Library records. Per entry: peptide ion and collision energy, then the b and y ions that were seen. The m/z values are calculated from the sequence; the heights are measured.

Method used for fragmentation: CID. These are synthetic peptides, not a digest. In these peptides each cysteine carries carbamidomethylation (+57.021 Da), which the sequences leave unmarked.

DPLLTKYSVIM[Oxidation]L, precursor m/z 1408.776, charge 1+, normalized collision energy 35
(1293.749 m/z, 1.00) (y11)
(1277.681 m/z, 0.27) (b11)
(1196.696 m/z, 0.06) (y10)
(1130.646 m/z, 0.52) (b10)
(1083.612 m/z, 0.06) (y9)
(1017.562 m/z, 0.27) (b9)
(970.528 m/z, 0.07) (y8)
(918.493 m/z, 0.10) (b8)
(869.480 m/z, 0.06) (y7)
(831.461 m/z, 0.20) (b7)
(741.385 m/z, 0.01) (y6)
(668.398 m/z, 0.05) (b6)
(540.303 m/z, 0.07) (b5)
(439.255 m/z, 0.02) (b4)

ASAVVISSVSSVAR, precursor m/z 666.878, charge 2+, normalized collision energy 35
(1158.636 m/z, 0.06) (b13)
(1103.642 m/z, 0.06) (y11)
(1087.599 m/z, 0.09) (b12)
(1004.573 m/z, 0.61) (y10)
(988.531 m/z, 0.09) (b11)
(905.505 m/z, 0.91) (y9)
(901.499 m/z, 0.48) (b10)
(814.467 m/z, 0.21) (b9)
(792.421 m/z, 1.00) (y8)
(715.398 m/z, 0.24) (b8)
(705.389 m/z, 0.79) (y7)
(631.359 m/z, 0.33) (y13(2+))
(628.366 m/z, 0.48) (b7)
(618.357 m/z, 0.91) (y6)
(587.843 m/z, 0.15) (y12(2+))
(552.325 m/z, 0.30) (y11(2+))
(541.334 m/z, 0.58) (b6)
(519.289 m/z, 0.79) (y5)
(453.256 m/z, 0.12) (y9(2+))
(432.257 m/z, 0.88) (y4)
(428.250 m/z, 0.42) (b5)
(353.198 m/z, 0.06) (y7(2+))
(345.224 m/z, 0.21) (y3)
(329.182 m/z, 0.21) (b4)
(246.156 m/z, 0.15) (y2)
(230.114 m/z, 0.03) (b3)

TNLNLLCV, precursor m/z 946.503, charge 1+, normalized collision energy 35
(845.455 m/z, 0.01) (y7)
(829.424 m/z, 0.90) (b7)
(731.412 m/z, 0.18) (y6)
(669.393 m/z, 1.00) (b6)
(618.328 m/z, 0.08) (y5)
(556.309 m/z, 0.36) (b5)
(504.285 m/z, 0.12) (y4)
(443.225 m/z, 0.08) (b4)
(391.201 m/z, 0.05) (y3)
(329.182 m/z, 0.02) (b3)
(278.117 m/z, 0.03) (y2)

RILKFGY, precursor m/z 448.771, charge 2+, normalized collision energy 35
(740.434 m/z, 0.07) (y6)
(715.461 m/z, 0.12) (b6)
(658.440 m/z, 0.40) (b5)
(627.350 m/z, 0.07) (y5)
(514.266 m/z, 0.14) (y4)
(511.371 m/z, 1.00) (b4)
(386.171 m/z, 0.23) (y3)
(383.277 m/z, 0.30) (b3)
(370.721 m/z, 0.04) (y6(2+))
(358.234 m/z, 0.47) (b6(2+))
(329.724 m/z, 0.39) (b5(2+))
(270.192 m/z, 0.06) (b2)
(256.189 m/z, 0.01) (b4(2+))
(239.103 m/z, 0.40) (y2)
(182.081 m/z, 0.29) (y1)